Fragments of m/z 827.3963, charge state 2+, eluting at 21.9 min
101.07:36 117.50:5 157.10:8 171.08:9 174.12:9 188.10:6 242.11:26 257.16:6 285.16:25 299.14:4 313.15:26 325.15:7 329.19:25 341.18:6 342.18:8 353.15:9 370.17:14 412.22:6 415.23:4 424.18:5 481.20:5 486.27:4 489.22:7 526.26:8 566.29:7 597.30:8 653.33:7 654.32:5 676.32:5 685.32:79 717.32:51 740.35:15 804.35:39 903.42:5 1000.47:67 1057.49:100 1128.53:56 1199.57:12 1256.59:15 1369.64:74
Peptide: VGQP[Oxidation]GAAGPVSPMC[Carbamidomethyl]PGR, good, 90%
Modified residues: oxidation on P4 and carbamidomethylation on C14; Formula: C68H112N22O22S2; Calculated mass: 1652.7763 Da; Error: +1.1 ppm; Explained intensity: 90%; Cleavages seen: 12 of 16; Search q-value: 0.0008; From protein: Alpha-2-HS-glycoprotein (Ahsg, P29699); Location: 323-339; Species: Mus musculus; Neutral mass: 1652.778 Da
Fragment ions: imm. Q (101.07), b2 (157.10), internal P[Oxidation]G (171.08), internal QP[Oxidation] (242.11), a3 (257.16), b3 (285.16), internal GQP[Oxidation] (299.14), internal P[Oxidation]GAA (313.15), y3 (329.19), internal GPVS (341.18), internal QP[Oxidation]GA (370.17), y4 (489.22), b6 (526.26), b7 (597.30), b8 (654.32), y14-H2O++ (676.32), y14++ (685.32), y6 (717.32), y15-H2O++ (740.35), y7 (804.35), y8 (903.42), y9 (1000.47), y10 (1057.49), y11 (1128.53), y12 (1199.57), y13 (1256.59), y14 (1369.64)

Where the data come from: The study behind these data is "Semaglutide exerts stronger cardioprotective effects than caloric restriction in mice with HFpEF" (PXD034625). Sample origin: Mus musculus. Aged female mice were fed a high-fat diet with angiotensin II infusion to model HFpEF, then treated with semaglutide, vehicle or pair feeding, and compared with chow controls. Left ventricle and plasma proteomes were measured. Conditions of this sample: material: blood plasma. The proteins had been digested by trypsin. Fragmentation was carried out by HCD.